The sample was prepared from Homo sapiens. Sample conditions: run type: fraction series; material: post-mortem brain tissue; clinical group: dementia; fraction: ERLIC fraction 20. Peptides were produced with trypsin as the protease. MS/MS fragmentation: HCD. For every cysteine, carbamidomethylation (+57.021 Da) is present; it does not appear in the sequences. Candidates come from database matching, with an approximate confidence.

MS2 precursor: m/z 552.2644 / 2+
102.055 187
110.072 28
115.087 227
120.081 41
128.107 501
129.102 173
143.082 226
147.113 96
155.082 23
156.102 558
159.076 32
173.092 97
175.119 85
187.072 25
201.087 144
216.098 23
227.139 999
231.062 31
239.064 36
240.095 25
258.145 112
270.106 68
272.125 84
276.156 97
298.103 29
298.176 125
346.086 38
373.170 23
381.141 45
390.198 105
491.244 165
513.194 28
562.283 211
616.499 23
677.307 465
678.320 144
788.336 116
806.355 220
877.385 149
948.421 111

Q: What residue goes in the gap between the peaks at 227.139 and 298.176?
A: They sit 71.037 apart, and that matches alanine (A) (residue mass 71.037).

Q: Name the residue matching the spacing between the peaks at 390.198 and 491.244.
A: The spacing of 101.046 matches threonine (T), whose residue mass is 101.048.

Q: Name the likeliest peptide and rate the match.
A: (ac)-LAAEDATNEK
Est. probability: 99%

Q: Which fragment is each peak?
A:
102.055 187 imm E
110.072 28 unassigned
115.087 227 int. AA-CO
120.081 41 unassigned
128.107 501 a1
129.102 173 y1-H2O
143.082 226 int. AA
147.113 96 y1
155.082 23 int. AT-H2O
156.102 558 b1
159.076 32 int. DA-CO
173.092 97 int. AT
175.119 85 unassigned
187.072 25 int. DA
201.087 144 int. AE
216.098 23 int. TN
227.139 999 b2
231.062 31 unassigned
239.064 36 unassigned
240.095 25 unassigned
258.145 112 y2-H2O
270.106 68 unassigned
272.125 84 int. AAE
276.156 97 y2
298.103 29 unassigned
298.176 125 b3
346.086 38 unassigned
373.170 23 y3-NH3
381.141 45 unassigned
390.198 105 y3
491.244 165 y4
513.194 28 unassigned
562.283 211 y5
616.499 23 unassigned
677.307 465 y6
678.320 144 unassigned
788.336 116 y7-H2O
806.355 220 y7
877.385 149 y8
948.421 111 y9

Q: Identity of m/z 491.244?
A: The peak at m/z 491.244 is the ion y4, which here means the last 4 residues (TNEK), charge 1+.

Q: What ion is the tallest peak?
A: For m/z 227.139, the assignment is b2: the first 2 residues (LA), charge 1+.